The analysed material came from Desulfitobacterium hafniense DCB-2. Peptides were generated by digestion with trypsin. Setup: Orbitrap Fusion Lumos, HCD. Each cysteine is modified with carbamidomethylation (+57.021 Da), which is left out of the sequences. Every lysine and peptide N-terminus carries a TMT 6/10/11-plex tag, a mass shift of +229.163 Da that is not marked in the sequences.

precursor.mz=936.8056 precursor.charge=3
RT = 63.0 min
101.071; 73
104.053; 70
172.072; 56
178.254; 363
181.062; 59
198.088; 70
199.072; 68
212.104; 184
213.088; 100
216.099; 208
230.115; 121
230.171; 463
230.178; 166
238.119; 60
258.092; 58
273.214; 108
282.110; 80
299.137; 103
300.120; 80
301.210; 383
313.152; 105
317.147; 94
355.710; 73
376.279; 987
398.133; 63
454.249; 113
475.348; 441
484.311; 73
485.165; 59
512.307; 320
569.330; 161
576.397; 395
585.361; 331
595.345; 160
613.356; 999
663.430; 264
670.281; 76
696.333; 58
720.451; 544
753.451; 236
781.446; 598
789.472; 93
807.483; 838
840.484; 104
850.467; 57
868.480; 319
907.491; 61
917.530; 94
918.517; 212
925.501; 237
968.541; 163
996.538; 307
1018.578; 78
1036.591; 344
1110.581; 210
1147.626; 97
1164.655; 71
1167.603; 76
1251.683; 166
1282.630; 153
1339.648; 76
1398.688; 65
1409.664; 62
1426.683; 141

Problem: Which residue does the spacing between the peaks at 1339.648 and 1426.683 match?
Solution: The residue matching the gap of 87.035 is serine (S), residue mass 87.032.

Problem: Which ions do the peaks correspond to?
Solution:
| m/z | ion |
|---|---|
| 376.279 | y1+ +K |
| 475.348 | y2+ +V |
| 576.397 | y3+ +T |
| 663.430 | y4+ +S |
| 720.451 | y5+ +G |
| 807.483 | y6+ +S |
| 1036.591 | y8+ +TQ |
| 1164.655 | y9+ +Q |
| 1251.683 | y10+ +S |
| 301.210 | b1+ +A |
| 512.307 | b3+ +PN |
| 613.356 | b4+ +T |
| 781.446 | b6+ +PA |
| 868.480 | b7+ +S |
| 925.501 | b8+ +G |
| 996.538 | b9+ +A |
| 1110.581 | b10+ +N |
| 1167.603 | b11+ +G |
| 1282.630 | b12+ +D |
| 1339.648 | b13+ +G |
| 1426.683 | b14+ +S |
| 789.472 | y6-H2O+ |
| 917.530 | y7-H2O+ |
| 918.517 | y7-NH3+ |
| 1018.578 | y8-H2O+ |
| 1147.626 | y9-NH3+ |
| 595.345 | b4-H2O+ |
| 850.467 | b7-H2O+ |
| 907.491 | b8-H2O+ |
| 1409.664 | b14-NH3+ |
| 273.214 | a1+ |
| 484.311 | a3+ |
| 585.361 | a4+ |
| 753.451 | a6+ |
| 840.484 | a7+ |
| 968.541 | a9+ |
| 1398.688 | a14+ |
| 172.072 | int NG |
| 198.088 | int NT-H2O |
| 212.104 | int PN |
| 216.099 | int NT |
| 230.115 | int QT |
| 299.137 | int SQT-H2O |
| 313.152 | int PNT |
| 317.147 | int SQT |
| 101.071 | immonium Q |
| 104.053 | immonium M |
| 230.171 | tag ion |

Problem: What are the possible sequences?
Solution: APNTPASGANGDGSMSQTQSGSTVK
Assignment confidence: confident
Alternatives: none close